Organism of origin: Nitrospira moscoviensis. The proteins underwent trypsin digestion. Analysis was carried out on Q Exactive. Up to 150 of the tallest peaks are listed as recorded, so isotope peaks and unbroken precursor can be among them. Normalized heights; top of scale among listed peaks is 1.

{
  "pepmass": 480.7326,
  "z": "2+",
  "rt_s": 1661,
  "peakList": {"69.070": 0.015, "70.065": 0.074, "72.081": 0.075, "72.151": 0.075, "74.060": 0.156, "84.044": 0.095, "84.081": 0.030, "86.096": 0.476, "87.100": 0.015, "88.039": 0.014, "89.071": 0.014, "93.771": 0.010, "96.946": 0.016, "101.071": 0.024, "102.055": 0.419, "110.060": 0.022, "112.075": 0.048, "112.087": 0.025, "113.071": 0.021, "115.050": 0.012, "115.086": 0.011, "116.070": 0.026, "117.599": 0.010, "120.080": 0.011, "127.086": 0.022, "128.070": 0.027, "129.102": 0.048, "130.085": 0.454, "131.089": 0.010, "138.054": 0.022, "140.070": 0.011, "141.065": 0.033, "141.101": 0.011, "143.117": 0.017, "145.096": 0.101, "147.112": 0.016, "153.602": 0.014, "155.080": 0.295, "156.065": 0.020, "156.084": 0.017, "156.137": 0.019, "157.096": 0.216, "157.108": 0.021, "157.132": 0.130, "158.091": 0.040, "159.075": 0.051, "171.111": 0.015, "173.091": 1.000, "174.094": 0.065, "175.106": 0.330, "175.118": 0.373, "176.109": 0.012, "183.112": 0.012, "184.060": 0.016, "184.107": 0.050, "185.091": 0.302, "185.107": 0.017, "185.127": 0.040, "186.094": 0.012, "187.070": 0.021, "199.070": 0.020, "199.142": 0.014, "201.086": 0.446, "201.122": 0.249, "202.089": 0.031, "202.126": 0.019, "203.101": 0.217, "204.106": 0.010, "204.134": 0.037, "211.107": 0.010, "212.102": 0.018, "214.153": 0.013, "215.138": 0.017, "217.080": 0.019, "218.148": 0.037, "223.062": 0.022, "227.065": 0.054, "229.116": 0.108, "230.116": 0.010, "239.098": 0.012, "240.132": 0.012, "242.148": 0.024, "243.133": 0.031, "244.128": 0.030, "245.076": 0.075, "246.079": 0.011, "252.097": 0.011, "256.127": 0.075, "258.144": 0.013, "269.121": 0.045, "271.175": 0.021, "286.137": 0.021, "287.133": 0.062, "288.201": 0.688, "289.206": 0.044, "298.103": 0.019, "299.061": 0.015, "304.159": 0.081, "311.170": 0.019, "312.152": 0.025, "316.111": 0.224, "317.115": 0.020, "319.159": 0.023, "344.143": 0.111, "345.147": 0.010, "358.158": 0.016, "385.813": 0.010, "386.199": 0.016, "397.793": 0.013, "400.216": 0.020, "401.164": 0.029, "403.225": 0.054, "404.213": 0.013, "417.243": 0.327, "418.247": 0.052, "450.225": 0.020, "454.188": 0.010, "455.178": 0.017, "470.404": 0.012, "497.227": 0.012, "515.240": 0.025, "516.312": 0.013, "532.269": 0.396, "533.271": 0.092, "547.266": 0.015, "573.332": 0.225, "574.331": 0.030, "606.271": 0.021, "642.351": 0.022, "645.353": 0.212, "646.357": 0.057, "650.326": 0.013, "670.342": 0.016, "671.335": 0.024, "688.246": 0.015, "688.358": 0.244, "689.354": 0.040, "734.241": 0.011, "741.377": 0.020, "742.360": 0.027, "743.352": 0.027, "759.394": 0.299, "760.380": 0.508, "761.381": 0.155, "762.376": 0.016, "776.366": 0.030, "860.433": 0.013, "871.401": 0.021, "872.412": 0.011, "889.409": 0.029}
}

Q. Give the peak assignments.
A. 175.118 y1+ +R, 304.159 y2+ +E, 417.243 y3+ +I, 532.269 y4+ +D, 645.353 y5+ +I, 760.380 y6+ +D, 201.086 b2+ +AE, 316.111 b3+ +D, 157.108 y1-H2O+, 158.091 y1-NH3+, 287.133 y2-NH3+, 400.216 y3-NH3+, 515.240 y4-NH3+, 742.360 y6-H2O+, 743.352 y6-NH3+, 871.401 y7-H2O+, 298.103 b3-H2O+, 173.091 a2+, 344.143 int DID, 358.158 int EDI, 84.044 immonium E-H2O, 86.096 immonium L/I, 88.039 immonium D, 102.055 immonium E, 112.087 immonium R-NH3, 87.100 immonium L/I isotope, 174.094 a2+ isotope, 202.089 b2+ isotope, 317.115 b3+ isotope, 345.147 int DID isotope, 418.247 y3+ isotope, 533.271 y4+ isotope, 646.357 y5+ isotope, 761.381 y6+ isotope, 872.412 y7-H2O+ isotope

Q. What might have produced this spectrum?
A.
#1 AEDIDIER [very strong, 99%]